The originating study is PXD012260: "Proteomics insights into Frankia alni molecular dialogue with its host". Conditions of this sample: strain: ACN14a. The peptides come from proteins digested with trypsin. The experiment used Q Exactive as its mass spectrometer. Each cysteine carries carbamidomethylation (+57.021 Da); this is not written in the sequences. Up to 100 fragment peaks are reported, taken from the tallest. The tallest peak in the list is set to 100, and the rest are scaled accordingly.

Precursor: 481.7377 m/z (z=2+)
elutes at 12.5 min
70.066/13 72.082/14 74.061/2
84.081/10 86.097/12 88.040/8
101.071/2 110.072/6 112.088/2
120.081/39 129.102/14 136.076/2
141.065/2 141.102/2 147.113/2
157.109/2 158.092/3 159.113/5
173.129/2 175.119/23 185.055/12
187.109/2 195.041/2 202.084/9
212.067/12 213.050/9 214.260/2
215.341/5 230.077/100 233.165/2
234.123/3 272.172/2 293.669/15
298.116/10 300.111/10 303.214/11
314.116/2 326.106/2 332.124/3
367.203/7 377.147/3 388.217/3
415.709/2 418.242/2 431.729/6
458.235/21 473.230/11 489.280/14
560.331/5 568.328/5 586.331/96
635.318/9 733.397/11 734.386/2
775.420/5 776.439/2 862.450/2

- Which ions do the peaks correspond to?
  [(147.113, "y_1"), (303.214, "y_2"), (418.242, "y_3"), (489.280, "y_4"), (586.331, "y_5"), (293.669, "y_5^2"), (733.397, "y_6"), (367.203, "y_6^2"), (230.077, "b_2"), (377.147, "b_3"), (129.102, "y_1-H2O"), (568.328, "y_5-H2O"), (415.709, "y_7-NH3^2"), (212.067, "b_2-H2O"), (213.050, "b_2-NH3"), (88.040, "a_1"), (202.084, "a_2"), (473.230, "precursor-NH3^2"), (70.066, "imm. P"), (84.081, "imm. K-NH3"), (112.088, "imm. R-NH3"), (120.081, "imm. F")]

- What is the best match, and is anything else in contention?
  DNFPADRK (confidence 0.99)

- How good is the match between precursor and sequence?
  The theoretical value, m/z 481.7381, yields a relative error of -0.9 ppm.

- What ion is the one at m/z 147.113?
  That peak, m/z 147.113, is y_1: the last residue (K), charge 1+.